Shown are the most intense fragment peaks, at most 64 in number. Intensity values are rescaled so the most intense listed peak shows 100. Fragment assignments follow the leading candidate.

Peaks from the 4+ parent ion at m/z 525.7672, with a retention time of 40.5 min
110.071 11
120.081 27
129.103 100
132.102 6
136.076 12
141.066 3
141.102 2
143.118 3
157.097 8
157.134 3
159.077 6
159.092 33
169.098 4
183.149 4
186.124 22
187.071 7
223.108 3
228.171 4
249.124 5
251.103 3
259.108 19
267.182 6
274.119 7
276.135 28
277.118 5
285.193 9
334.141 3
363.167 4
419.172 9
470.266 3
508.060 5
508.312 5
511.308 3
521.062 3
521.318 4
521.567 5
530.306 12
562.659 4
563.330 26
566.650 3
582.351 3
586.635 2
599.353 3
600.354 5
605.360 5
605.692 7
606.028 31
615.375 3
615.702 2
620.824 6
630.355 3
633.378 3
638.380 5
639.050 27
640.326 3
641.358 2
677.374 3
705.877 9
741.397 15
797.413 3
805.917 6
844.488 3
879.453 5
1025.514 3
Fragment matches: {"129.103": "a2", "120.081": "Imm-F", "186.124": "a3", "741.397": "y14²⁺", "110.071": "Imm-H", "705.877": "y13²⁺", "157.097": "b2", "805.917": "y15²⁺", "132.102": "y1", "620.824": "y11²⁺", "879.453": "y16²⁺", "1025.514": "y9", "334.141": "int(GEF)", "586.635": "y16³⁺"}
Proposed sequence: GVGEFEAGISKNGQTREHAL
Chance of being right: 90%
Chemical formula: C89H142N28O31 | Calculated monoisotopic mass: 2099.0396 Da | Error: +0.1 ppm | Bond coverage: 8 of 19 | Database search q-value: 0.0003 | Observed mass: 2099.040 Da

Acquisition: The study's record names Escherichia coli and Homo sapiens. Conditions of this sample: strain: A549; material: cells. Enzyme: none (no digestion step). Mass spectrometer Orbitrap Exploris 480, fragmentation HCD.